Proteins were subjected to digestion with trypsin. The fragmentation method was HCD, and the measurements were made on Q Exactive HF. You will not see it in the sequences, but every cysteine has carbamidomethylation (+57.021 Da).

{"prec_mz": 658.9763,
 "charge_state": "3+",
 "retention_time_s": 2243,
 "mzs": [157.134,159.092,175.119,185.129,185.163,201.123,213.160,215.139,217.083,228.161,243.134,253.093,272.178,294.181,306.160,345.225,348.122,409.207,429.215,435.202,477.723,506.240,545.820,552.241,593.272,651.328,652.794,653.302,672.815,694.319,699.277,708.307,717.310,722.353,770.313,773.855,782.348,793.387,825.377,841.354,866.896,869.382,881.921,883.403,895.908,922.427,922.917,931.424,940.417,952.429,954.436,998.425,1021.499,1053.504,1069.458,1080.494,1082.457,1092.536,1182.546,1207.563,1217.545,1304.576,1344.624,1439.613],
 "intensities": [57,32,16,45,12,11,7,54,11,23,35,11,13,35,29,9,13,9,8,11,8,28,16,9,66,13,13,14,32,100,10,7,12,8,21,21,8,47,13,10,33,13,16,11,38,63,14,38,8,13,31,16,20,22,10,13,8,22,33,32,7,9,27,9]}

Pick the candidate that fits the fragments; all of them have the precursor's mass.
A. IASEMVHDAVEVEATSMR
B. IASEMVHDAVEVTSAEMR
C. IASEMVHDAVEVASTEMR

B: IASEMVHDAVEVTSAEMR. Ion matches (b and y): 19 for A, 22 for B and 20 for C.

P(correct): 0.90
Assigned peaks: a2 157.134; y1 175.119; b2 185.129; int VT 201.123; int SE 217.083; int HD 253.093; y2 306.160; int SEM 348.122; y3 435.202; b9^2 477.723; y4 506.240; y5 593.272; parent-NH3^3 653.302; y12^2 672.815; y6 694.319; y13^2 722.353; y7 793.387; b8 883.403; y16^2 895.908; y8 922.427; y17-NH3^2 922.917; y17^2 931.424; b9 954.436; y9 1021.499; b10 1053.504; y10 1092.536; b11 1182.546; y11 1207.563; y12 1344.624
Likely also present: IEWLESHQDADIEDFK [z=3] - b2 243.134; y2 294.181; y3 409.207; b3 429.215; y8 952.429; y10 1217.545; y11 1304.576